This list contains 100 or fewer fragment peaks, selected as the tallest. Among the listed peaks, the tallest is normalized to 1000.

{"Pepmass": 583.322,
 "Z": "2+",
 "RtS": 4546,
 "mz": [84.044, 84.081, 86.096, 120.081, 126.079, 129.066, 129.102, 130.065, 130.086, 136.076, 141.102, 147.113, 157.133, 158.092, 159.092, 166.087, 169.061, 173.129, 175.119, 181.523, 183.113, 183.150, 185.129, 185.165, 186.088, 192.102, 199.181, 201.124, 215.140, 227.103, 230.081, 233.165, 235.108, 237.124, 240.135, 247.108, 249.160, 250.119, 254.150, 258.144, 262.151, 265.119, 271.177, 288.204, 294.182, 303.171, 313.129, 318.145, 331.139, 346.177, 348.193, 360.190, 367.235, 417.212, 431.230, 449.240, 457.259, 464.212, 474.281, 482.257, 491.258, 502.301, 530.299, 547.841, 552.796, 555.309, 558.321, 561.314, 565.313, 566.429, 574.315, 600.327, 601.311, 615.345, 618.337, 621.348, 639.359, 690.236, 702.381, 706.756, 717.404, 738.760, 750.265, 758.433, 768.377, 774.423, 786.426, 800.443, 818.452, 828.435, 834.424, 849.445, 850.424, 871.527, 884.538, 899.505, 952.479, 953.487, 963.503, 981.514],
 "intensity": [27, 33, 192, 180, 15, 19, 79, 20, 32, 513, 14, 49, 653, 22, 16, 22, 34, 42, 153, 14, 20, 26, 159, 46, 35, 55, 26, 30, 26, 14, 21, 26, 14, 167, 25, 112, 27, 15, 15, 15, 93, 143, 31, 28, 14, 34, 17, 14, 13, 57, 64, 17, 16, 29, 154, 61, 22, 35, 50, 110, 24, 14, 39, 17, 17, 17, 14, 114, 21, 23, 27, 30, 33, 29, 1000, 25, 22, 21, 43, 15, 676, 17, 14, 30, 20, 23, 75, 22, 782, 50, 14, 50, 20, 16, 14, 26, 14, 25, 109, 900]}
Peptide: AIYTVGSWIR (99%)
Calculated mass: 1164.6291 Da
Matched intensity: 78%
From protein: Gamma carbonic anhydrase 2 (KIW84_050530, A0A9D4WJY9)
Location: 7-16
Measured neutral mass: 1164.629 Da
Stretches of unproven order: A1-I2
What each peak is:
ion	m/z
imm L/I	86.096
imm Y	136.076
a2+	157.133
y1-NH3+	158.092
imm W	159.092
internal TV-CO	173.129
y1+	175.119
internal TV-H2O	183.113
b2+	185.129
internal TV	201.124
internal YT-CO	237.124
internal TVG-H2O	240.135
internal YT-H2O	247.108
internal TVG	258.144
internal YT	265.119
y2-NH3+	271.177
y2+	288.204
internal GSW-H2O	313.129
internal GSW	331.139
b3+	348.193
b4-H2O+	431.230
b4+	449.240
y3-NH3+	457.259
y3+	474.281
y8-H2O++	482.257
y8++	491.258
b5-H2O+	530.299
y4+	561.314
precursor-H2O++	574.315
y5-H2O+	600.327
y5-NH3+	601.311
y5+	618.337
y6+	717.404
y7-H2O+	800.443
y7+	818.452
y8-H2O+	963.503
y8+	981.514

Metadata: Sample organism: Lathyrus oleraceus. Recorded for this sample: material: chloroplast membrane fraction; extract: sucrose gradient membrane fraction, in-gel tryptic digest. The peptides come from proteins digested with trypsin. Analysis was carried out on Orbitrap Eclipse.